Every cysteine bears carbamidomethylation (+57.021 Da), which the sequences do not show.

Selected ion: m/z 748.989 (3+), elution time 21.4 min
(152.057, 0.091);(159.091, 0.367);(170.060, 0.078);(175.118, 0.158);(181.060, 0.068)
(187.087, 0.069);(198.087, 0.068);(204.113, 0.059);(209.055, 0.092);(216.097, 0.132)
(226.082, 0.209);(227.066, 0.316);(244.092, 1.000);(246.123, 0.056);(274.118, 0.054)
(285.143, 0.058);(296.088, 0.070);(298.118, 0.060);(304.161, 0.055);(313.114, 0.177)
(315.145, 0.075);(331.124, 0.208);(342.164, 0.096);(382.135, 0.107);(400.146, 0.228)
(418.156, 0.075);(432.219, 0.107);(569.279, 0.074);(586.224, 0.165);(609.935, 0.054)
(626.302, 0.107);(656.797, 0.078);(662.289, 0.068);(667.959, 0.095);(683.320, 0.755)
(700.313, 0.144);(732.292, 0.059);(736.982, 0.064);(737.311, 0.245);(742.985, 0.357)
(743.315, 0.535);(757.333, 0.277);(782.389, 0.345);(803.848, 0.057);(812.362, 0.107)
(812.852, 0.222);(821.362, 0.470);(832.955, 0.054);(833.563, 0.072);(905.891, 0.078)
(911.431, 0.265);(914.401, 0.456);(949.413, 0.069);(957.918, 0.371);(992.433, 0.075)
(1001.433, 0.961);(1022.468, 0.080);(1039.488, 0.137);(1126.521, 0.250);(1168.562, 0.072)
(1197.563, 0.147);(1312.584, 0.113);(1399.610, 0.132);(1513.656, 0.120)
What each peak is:
  175.118 y1
  304.161 y2
  432.219 y3
  569.279 y4
  285.143 y4^2
  626.302 y5
  683.320 y6
  342.164 y6^2
  782.389 y7
  911.431 y8
  1039.488 y9
  1126.521 y10
  1197.563 y11
  1312.584 y12
  656.797 y12^2
  1399.610 y13
  700.313 y13^2
  1513.656 y14
  757.333 y14^2
  821.362 y15^2
  914.401 y16^2
  957.918 y17^2
  1001.433 y18^2
  667.959 y18^3
  244.092 b2
  331.124 b3
  418.156 b4
  732.292 b6
  1022.468 y9-17
  812.362 y15-18^2
  812.852 y15-17^2
  905.891 y16-17^2
  949.413 y17-17^2
  992.433 y18-18^2
  226.082 b2-18
  227.066 b2-17
  313.114 b3-18
  400.146 b4-18
  586.224 b5-18
  216.097 a2
  742.985 parent-18^3
  743.315 parent-17^3
  246.123 int SW-28
  274.118 int SW
  315.145 int WQ
  159.091 W immonium
Top candidate: DQSSWQNSDASQEVGGHQER
Est. probability: 99%
Modified residues: none
Molecular formula: C89H133N31O38
Calculated mass: 2243.9428 Da
Intensity explained: 88%
Order not shown by the fragments: D1-Q2

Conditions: Protein cleavage by trypsin. The method of fragmentation was HCD.